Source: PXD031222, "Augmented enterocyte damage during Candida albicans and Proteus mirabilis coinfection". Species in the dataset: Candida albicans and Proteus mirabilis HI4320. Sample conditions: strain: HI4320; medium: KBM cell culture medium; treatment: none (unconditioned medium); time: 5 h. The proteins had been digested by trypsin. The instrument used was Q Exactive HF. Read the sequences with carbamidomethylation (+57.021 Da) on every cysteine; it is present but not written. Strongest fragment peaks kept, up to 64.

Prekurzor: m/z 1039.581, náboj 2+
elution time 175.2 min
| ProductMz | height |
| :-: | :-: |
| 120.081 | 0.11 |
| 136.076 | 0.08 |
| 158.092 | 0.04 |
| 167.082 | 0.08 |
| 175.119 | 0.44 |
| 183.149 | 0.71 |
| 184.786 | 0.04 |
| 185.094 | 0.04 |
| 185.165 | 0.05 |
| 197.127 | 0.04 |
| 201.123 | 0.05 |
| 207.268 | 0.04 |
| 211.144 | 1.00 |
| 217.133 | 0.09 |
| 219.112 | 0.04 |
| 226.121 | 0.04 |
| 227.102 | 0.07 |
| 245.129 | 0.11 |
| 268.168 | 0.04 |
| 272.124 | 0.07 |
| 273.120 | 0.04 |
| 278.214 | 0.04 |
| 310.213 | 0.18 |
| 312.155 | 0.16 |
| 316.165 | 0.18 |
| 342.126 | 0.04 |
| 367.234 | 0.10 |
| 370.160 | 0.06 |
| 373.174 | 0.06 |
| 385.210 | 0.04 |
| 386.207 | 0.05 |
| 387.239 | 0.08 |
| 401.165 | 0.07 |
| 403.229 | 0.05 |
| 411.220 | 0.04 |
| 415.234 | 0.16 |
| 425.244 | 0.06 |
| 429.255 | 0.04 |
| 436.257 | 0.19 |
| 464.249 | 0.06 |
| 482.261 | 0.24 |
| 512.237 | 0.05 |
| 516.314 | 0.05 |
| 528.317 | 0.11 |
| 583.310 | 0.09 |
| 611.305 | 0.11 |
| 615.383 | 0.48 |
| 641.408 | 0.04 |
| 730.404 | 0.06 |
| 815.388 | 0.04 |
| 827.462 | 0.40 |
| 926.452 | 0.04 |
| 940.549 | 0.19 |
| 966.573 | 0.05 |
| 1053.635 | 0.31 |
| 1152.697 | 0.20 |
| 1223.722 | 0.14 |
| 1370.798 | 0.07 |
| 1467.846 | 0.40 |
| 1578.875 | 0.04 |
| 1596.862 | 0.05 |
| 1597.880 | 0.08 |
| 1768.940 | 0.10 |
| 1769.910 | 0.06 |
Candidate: PLVGDEPFAVILPDVILDR
Match confidence: 0.99
Molecular formula: C97H156N22O28
Theoretical neutral mass: 2077.1459 Da
Bonds covered: 16 of 18
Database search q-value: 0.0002
Peak annotations:
211.144 b2
183.149 a2
615.383 y5
175.119 y1
1467.846 y13
827.462 y7
1053.635 y9
482.261 b5
1152.697 y10
940.549 y8
316.165 internal PFA
310.213 b3
415.234 internal PFAV
312.155 internal PDV
1223.722 y11
120.081 imm F
528.317 internal PFAVI
611.305 b6
245.129 internal PF
367.234 b4
1768.940 y16
583.310 a6
217.133 internal PF-CO
227.102 internal EP
401.165 internal VGDE
1370.798 y12
272.124 internal VGD
730.404 y6
464.249 b5-H2O
516.314 y4
386.207 y3-NH3
403.229 y3
273.120 y2-NH3
219.112 internal FA
1578.875 y14-H2O
926.452 b9
385.210 internal LVGD
158.092 y1-NH3